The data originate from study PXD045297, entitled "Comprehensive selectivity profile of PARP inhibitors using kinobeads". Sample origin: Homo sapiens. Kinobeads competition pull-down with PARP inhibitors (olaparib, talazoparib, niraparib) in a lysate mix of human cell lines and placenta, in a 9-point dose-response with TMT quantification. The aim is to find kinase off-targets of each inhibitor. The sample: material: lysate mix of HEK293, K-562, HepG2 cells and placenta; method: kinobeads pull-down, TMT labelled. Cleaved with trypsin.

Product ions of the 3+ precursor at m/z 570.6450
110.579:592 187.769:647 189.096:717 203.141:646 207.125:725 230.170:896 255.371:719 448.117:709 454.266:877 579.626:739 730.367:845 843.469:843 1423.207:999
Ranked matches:
1. [+229.1629]-SHFELPHYPGLLA, probability 0.80
Fragment matches: intact tag (230.170), b2 (454.266), b4 (730.367), b5 (843.469), y2 (203.141)